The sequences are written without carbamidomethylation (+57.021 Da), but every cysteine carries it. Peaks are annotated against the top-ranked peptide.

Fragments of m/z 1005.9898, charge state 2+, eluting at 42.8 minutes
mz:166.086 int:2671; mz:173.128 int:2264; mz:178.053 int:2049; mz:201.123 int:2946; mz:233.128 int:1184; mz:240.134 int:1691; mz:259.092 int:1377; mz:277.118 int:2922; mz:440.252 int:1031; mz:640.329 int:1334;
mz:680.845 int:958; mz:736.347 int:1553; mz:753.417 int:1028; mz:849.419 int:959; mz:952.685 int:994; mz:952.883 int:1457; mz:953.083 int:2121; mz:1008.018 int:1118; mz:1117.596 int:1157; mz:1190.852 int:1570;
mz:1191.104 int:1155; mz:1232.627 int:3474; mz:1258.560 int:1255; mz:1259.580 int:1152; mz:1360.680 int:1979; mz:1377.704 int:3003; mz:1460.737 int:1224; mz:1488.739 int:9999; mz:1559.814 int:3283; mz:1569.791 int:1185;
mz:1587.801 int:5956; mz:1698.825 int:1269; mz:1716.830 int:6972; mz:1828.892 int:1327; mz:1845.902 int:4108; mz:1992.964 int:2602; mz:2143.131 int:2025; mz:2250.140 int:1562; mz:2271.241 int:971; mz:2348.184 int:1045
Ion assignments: 166.09 is y(1) +F, 1258.56 is y(11), 240.13 is b(2) +(-17.03)-QK, 440.25 is b(4) +SL, 640.33 is b(6) +AE, 753.42 is b(7) +L, 1117.60 is b(11), 1232.63 is b(12) +D, 1360.68 is b(13) +Q, 680.85 is b(13)++, 1488.74 is b(14) +Q, 1587.80 is b(15) +V, 1716.83 is b(16) +E, 1845.90 is b(17) +E, 277.12 is y(2)-H2O, 1569.79 is b(15)-H2O, 1698.83 is b(16)-H2O, 1828.89 is b(17)-NH3, 1460.74 is a(14), 1559.81 is a(15), 173.13 is int SL-CO, 201.12 is int SL, 259.09 is int EE
Peptide candidates:
1) (-17.03)-QKSLAELGGHLDQQVEEF (prob. 0.99)
Modified residues: cyclisation to pyroglutamate on the N-terminus | Molecular formula: C88H135N23O31 | Calculated mass: 2009.9694 Da | Cleavages seen: 11 of 17 | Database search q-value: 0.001 | Protein: Apolipoprotein A-IV (APOA4, P06727) | Residues: 286-303 | Species: Homo sapiens

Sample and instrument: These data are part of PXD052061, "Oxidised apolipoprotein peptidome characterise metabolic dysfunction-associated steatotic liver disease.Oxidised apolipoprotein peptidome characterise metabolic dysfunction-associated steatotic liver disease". Origin (species): Homo sapiens. Sample details: material: serum. Peptides analyzed as is, no protease digest. The instrument in this experiment was Q Exactive.